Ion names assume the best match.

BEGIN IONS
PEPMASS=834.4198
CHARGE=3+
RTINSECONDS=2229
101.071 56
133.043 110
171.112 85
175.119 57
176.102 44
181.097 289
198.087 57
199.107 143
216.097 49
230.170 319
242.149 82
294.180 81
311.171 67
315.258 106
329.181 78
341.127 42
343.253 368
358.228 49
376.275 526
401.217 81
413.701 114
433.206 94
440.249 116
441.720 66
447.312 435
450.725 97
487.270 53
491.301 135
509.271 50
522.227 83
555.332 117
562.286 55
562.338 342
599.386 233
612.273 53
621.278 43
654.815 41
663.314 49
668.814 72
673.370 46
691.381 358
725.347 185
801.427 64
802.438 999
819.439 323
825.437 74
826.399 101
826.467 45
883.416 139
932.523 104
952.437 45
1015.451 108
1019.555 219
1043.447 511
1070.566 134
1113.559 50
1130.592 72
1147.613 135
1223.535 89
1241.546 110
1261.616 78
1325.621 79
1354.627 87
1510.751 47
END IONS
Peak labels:
  376.275 y1
  447.312 y2
  562.338 y3
  691.381 y4
  819.439 y5
  932.523 y6
  1019.555 y7
  1147.613 y8
  562.286 b4
  725.347 b5
  826.399 b6
  883.416 b7
  1043.447 b8
  1241.546 b10
  1354.627 b11
  673.370 y4-H2O
  801.427 y5-H2O
  401.217 y5-H2O^2
  1130.592 y8-NH3
  1223.535 b10-H2O
  1015.451 a8
  171.112 int PT-CO
  181.097 int PT-H2O
  198.087 int QS-H2O
  199.107 int PT
  216.097 int QS
  242.149 int IQ
  311.171 int IQS-H2O
  329.181 int IQS
  440.249 int PTIQ
  101.071 Imm-Q
  133.043 Imm-C(cam)
  230.170 whole tag
Top hit: (+229.16)-SGMGYTGC(+57.02)PTIQSLQEDAK(+229.16) (prob. 99%)
Mods: a TMT 6/10/11-plex tag on the N-terminus, carbamidomethylation on C8 and a TMT 6/10/11-plex tag on K19 | Calculated monoisotopic mass: 2500.2344 Da | Precursor mass error: +1.3 ppm | Intensity explained: 61% | Bonds covered: 14 of 18 | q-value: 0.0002 | Protein: Inosine-5'-monophosphate dehydrogenase (guaB, A0A6P1ZEJ9) | Location: 440-458 | Species: Oceanidesulfovibrio marinus

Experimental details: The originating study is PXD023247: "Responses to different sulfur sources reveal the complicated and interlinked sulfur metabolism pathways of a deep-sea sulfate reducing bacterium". The sample was sourced from Oceanidesulfovibrio marinus. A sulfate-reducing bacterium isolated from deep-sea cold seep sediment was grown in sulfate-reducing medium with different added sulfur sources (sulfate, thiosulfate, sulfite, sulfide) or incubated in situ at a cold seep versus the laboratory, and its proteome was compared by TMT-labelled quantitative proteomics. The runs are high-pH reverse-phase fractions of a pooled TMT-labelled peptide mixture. Digestion: trypsin. Mass spectrometer: Q Exactive Plus. Fragmentation method: HCD.